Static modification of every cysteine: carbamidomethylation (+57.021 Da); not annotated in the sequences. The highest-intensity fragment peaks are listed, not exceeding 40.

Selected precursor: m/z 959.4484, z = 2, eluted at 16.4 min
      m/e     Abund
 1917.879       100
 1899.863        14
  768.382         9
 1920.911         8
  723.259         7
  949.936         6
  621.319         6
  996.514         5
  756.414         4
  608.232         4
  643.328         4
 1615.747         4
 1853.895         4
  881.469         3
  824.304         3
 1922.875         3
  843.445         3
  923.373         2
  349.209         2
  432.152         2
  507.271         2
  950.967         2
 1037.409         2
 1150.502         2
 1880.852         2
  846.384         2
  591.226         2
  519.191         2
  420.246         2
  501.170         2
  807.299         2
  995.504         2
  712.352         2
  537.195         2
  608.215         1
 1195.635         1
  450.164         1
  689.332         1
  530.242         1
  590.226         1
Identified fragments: 349.209 y3 +TTK, 420.246 y4 +A, 507.271 y5 +S, 621.319 y6 +N, 768.382 y7 +F, 881.469 y8 +I, 995.504 y9 +N, 1195.635 y11 +TV, 1615.747 y15, 450.164 b5, 537.195 b6 +S, 608.232 b7 +A, 723.259 b8 +D, 824.304 b9 +T, 923.373 b10 +V, 1037.409 b11 +N, 1150.502 b12 +I, 432.152 b5-H2O, 519.191 b6-H2O, 590.226 b7-H2O, 1917.879 prec
Possible sequences:
* SGSAM(+15.99)SADTVNIFNSATTK, almost certain, 99%
Modifications: oxidation on M5
Matched intensity: 70%
Bonds covered: 13 of 18
Protein: Uncharacterized protein (Amuc_0826, B2UQC4)
Position in protein: 170-188
Species: Akkermansia muciniphila
Measured neutral mass: 1916.882 Da
Order taken from the database: S1-A4, T17-K19

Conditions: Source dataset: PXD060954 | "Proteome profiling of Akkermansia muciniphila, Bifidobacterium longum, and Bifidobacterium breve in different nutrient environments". The sample derives from Akkermansia muciniphila ATCC BAA-835. Sample details: strain: ATCC BAA-835; treatment: monoculture; medium: BHI base medium; material: cell pellet; time: 24 h. Protein digestion was performed with trypsin. MS used: timsTOF Pro.